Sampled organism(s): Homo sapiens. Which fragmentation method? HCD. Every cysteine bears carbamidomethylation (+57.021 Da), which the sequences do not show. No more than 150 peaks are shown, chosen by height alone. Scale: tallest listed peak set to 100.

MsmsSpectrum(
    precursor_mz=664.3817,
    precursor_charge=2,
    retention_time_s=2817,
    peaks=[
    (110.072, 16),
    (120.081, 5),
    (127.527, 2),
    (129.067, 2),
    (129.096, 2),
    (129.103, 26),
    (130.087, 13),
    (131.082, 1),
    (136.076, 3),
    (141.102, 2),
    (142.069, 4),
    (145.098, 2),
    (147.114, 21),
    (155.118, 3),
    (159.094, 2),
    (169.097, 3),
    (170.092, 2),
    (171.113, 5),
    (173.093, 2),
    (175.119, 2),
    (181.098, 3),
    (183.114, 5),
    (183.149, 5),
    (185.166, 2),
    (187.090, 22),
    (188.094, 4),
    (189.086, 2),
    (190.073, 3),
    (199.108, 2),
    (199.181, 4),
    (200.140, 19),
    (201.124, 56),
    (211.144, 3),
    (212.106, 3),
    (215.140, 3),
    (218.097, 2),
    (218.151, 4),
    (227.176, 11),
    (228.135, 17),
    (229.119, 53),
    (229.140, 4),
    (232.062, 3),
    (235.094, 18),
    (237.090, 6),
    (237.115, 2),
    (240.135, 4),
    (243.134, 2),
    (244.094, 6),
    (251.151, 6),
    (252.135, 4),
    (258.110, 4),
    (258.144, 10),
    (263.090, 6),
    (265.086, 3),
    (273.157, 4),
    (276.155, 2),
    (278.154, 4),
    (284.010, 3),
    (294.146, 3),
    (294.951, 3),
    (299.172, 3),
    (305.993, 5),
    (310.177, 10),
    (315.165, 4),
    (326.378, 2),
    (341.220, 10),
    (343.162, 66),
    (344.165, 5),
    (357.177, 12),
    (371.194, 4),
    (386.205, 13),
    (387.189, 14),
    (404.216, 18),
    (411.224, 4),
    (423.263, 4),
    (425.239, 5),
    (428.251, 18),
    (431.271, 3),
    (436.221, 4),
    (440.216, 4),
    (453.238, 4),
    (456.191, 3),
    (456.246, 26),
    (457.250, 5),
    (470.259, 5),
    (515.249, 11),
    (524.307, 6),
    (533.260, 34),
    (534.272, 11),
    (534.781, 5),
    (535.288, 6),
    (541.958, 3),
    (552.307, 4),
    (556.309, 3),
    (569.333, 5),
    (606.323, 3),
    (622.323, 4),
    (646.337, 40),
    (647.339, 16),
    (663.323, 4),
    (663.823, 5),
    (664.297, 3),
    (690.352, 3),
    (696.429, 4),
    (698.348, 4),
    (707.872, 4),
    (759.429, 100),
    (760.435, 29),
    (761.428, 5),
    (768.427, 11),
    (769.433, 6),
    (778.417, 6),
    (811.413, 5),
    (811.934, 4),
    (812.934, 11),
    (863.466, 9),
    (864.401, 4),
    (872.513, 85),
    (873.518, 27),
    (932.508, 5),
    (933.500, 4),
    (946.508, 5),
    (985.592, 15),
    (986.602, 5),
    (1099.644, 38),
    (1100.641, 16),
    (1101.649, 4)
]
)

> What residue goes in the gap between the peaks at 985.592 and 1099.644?
The gap comes to 114.052. The residue that fits is asparagine (N), residue mass 114.043.

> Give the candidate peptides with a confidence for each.
1) VENLILLEQEK, 0.99

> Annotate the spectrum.
y1-H2O	129.103
y1-NH3	130.087
y1	147.114
LI-CO internal	199.181
NL-CO internal	200.140
a2	201.124
LE-CO internal	215.140
LI internal	227.176
NL internal	228.135
b2	229.119
NL internal isotope	229.140
LE internal	243.134
EN internal	244.094
EQ internal	258.110
y2-H2O	258.144
y2	276.155
a3	315.165
NLI internal	341.220
b3	343.162
b3 isotope	344.165
ENL internal	357.177
LEQ internal	371.194
y3-H2O	386.205
y3-NH3	387.189
y3	404.216
y7-NH3++	428.251
b4	456.246
b4 isotope	457.250
ENLI internal	470.259
y4-H2O	515.249
y4	533.260
b5-NH3	552.307
b5	569.333
y10-NH3++	606.323
y5	646.337
y5 isotope	647.339
y6	759.429
y6 isotope	760.435
y7	872.513
y7 isotope	873.518
y8	985.592
y8 isotope	986.602
y9	1099.644
y9 isotope	1100.641
y9 2nd isotope	1101.649

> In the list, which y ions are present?
y1, y2, y3, y4, y5, y6, y7, y8 and y9.

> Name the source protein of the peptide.
Beta-adducin (ADD2, P35612), residues 326 to 336.

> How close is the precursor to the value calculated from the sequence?
Using the theoretical m/z of 664.3770, one obtains an error of +7.0 ppm.